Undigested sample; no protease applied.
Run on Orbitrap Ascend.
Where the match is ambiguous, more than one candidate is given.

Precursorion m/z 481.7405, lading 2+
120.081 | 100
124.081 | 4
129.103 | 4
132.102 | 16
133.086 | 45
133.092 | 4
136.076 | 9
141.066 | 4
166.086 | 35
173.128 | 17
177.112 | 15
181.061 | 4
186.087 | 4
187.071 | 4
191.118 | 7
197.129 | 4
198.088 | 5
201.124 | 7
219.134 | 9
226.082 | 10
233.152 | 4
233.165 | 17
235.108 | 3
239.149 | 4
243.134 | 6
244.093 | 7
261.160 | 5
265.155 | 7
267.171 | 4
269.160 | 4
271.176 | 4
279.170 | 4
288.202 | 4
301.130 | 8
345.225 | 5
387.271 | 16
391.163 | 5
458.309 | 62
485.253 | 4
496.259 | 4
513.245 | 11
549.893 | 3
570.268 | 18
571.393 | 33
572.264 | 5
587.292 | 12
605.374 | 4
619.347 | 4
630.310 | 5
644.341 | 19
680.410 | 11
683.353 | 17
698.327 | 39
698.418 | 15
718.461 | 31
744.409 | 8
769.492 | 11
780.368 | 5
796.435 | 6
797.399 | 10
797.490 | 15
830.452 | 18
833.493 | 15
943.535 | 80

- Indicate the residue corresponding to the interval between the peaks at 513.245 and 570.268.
  Gap: 57.023 | Match: glycine (G) | Residue mass: 57.021

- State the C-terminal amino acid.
  It is phenylalanine (F).

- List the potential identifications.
  HDFLGQVF (prob. 0.90)

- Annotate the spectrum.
  120.081 = imm F | 166.086 = y(1) | 265.155 = y(2) | 485.253 = a(4) | 513.245 = b(4) | 570.268 = b(5) | 698.327 = b(6) | 780.368 = b(7)-NH3 | 797.399 = b(7)

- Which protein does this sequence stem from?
  Copine-8 (CPNE8, Q86YQ8), residues 110 to 117.

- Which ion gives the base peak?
  m/z 120.081 represents imm F, namely the immonium ion of phenylalanine.

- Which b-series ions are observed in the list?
  b4, b5, b6 and b7.